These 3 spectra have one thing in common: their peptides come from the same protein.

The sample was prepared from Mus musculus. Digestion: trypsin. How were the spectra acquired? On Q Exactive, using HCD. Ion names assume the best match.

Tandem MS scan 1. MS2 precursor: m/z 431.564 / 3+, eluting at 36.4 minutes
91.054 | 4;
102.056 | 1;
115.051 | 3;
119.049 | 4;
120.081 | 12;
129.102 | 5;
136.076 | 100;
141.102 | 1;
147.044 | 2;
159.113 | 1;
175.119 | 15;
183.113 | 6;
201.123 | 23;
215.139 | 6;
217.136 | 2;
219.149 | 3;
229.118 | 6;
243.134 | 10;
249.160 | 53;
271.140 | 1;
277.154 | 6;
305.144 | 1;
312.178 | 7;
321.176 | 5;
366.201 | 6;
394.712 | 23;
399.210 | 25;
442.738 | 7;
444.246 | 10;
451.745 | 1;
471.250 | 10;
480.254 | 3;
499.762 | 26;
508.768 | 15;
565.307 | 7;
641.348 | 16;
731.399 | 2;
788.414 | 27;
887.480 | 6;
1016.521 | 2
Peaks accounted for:
y_1 +R 175.119
y_2 +H 312.178
y_3 +S 399.210
y_4 +K[+114.0429] 641.348
y_4²⁺ 321.176
y_5 +F 788.414
y_5²⁺ 394.712
y_6 +V 887.480
y_6²⁺ 444.246
y_7 +E 1016.521
y_7²⁺ 508.768
y_8²⁺ +I 565.307
b_2 +YI 277.154
y_7-H2O²⁺ 499.762
a_2 249.160
int EV-CO 201.123
int IE-CO 215.139
int EV 229.118
int IE 243.134
E immonium 102.056
F immonium 120.081
Y immonium 136.076
Proposed peptide: YIEVFK[+114.0429]SHR [high]

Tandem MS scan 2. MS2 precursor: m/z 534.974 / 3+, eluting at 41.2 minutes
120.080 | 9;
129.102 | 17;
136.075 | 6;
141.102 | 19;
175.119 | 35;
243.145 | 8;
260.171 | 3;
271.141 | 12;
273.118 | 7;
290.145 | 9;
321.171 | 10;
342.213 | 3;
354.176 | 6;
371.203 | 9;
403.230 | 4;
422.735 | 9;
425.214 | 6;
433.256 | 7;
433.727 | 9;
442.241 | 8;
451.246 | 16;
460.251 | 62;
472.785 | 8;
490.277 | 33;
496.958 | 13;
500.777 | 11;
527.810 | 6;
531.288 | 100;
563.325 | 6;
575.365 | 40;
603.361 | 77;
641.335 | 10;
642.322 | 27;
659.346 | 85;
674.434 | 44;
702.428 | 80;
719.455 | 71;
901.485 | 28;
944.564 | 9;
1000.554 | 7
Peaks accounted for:
y_1 +R 175.119
y_2 +D 290.145
y_3 +L 403.230
y_4 +G 460.251
y_5 +A 531.288
y_6 +Q 659.346
y_7 +K[+114.0429] 901.485
y_7²⁺ 451.246
y_8 +V 1000.554
y_8²⁺ 500.777
b_3 +RYI 433.256
b_4 +G 490.277
b_5 +I 603.361
b_6 +V 702.428
b_7 +K[+114.0429] 944.564
b_7²⁺ 472.785
y_2-NH3 273.118
y_4-H2O 442.241
y_6-H2O 641.335
y_6-NH3 642.322
y_6-H2O²⁺ 321.171
b_8-H2O²⁺ 527.810
b_9-H2O²⁺ 563.325
a_5 575.365
a_6 674.434
int VK[+114.0429] 342.213
int K[+114.0429]Q 371.203
Y immonium 136.075
Proposed peptide: RYIGIVK[+114.0429]QAGLDR [high]

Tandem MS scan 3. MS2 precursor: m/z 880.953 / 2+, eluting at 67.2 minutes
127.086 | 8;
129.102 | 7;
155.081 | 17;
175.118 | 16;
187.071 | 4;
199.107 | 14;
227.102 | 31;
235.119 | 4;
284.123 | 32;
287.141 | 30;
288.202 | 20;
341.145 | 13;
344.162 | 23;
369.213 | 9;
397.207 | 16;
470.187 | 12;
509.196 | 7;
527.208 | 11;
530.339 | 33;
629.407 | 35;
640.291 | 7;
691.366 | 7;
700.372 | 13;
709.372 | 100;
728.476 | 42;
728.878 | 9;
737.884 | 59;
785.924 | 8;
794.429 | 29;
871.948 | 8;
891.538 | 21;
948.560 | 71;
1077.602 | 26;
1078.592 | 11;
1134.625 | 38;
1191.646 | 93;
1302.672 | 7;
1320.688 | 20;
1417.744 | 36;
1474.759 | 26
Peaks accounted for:
y_1 +R 175.118
y_2 +L 288.202
y_3 +K[+114.0429] 530.339
y_4 +V 629.407
y_5 +V 728.476
y_6 +Y 891.538
y_7 +G 948.560
y_8 +E 1077.602
y_9 +G 1134.625
y_10 +G 1191.646
y_11 +E 1320.688
y_12 +P 1417.744
y_12²⁺ 709.372
y_13 +G 1474.759
y_13²⁺ 737.884
y_14²⁺ +L 794.429
b_2 +[+42.0106]-ML 287.141
b_3 +G 344.162
y_11-H2O 1302.672
y_12-H2O²⁺ 700.372
y_13-H2O²⁺ 728.878
parent-H2O²⁺ 871.948
int GP-CO 127.086
int GP 155.081
int EG 187.071
int PE-CO 199.107
int PE 227.102
int GPE 284.123
int GPEG 341.145
int LGPE 397.207
int PEGGE 470.187
int PEGGEG 527.208
Proposed peptide: [+42.0106]-MLGPEGGEGYVVK[+114.0429]LR [high]

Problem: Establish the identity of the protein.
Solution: Heterogeneous nuclear ribonucleoprotein F (Hnrnpf, Q9Z2X1).

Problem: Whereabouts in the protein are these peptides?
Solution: MLGPEGGEGYVVKLR (2-16), YIEVFKSHR (82-90), RYIGIVKQAGLDR (218-230).

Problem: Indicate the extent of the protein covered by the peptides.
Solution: They cover 9% of the protein, 37 of its 415 residues.